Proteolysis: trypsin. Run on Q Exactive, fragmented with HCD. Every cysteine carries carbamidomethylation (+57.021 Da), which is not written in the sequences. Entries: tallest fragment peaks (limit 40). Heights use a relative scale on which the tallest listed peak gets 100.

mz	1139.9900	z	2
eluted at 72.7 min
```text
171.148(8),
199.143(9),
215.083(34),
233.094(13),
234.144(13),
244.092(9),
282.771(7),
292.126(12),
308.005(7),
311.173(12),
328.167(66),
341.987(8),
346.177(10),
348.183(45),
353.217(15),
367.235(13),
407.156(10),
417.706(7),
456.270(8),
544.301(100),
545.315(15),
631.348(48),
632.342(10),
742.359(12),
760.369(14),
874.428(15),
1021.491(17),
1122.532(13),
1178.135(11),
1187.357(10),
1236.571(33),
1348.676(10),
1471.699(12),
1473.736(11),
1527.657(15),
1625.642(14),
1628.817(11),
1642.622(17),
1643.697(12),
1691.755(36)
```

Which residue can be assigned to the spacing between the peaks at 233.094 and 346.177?
For a gap of 113.083, the match is leucine or isoleucine (L/I), with residue mass 113.084.

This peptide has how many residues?
19 residues in total.

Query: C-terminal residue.
K, that is, lysine.

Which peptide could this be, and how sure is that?
MTIYQDCMNTFNESPVNSK
Confidence: 99%

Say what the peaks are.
{"234.144": "y2 +SK", "348.183": "y3 +N", "544.301": "y5 +PV", "631.348": "y6 +S", "760.369": "y7 +E", "874.428": "y8 +N", "1021.491": "y9 +F", "1122.532": "y10 +T", "1236.571": "y11 +N", "1527.657": "y13 +CM", "233.094": "b2 +MT", "346.177": "b3 +I", "742.359": "y7-H2O", "1625.642": "y14-NH3", "215.083": "b2-H2O", "328.167": "b3-H2O", "244.092": "int(QD)", "292.126": "int(YQ)", "407.156": "int(YQD)"}

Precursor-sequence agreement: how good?
The expected m/z is 1139.9925, making the error -2.2 ppm.